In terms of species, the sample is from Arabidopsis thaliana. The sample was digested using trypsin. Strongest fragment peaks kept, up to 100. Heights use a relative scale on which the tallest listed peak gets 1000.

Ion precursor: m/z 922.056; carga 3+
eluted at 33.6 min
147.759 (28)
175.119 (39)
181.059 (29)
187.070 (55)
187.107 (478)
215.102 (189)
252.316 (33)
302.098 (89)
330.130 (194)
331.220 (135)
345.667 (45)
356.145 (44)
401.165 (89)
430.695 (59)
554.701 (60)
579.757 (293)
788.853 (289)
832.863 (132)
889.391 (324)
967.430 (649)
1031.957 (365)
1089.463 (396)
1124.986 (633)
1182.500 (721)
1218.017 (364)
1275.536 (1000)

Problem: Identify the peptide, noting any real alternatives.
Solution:
1. DVDADADEGVNSPSSFPNSPDDSDRR	confident

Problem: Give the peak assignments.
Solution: 175.12 -> y1 +R, 331.22 -> y2 +R, 430.70 -> y7^2, 579.76 -> y10^2 +PNS, 788.85 -> y14^2, 889.39 -> y16^2 +NS, 967.43 -> y18^2 +GV, 1031.96 -> y19^2 +E, 1089.46 -> y20^2 +D, 1124.99 -> y21^2 +A, 1182.50 -> y22^2 +D, 1218.02 -> y23^2 +A, 1275.54 -> y24^2 +D, 215.10 -> b2 +DV, 330.13 -> b3 +D, 401.17 -> b4 +A, 187.11 -> a2, 187.07 -> DA internal, 302.10 -> DAD internal

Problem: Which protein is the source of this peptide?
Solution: Protein OXIDATIVE STRESS 3 LIKE 3 (O3L3, Q29PZ2), residues 24 to 49.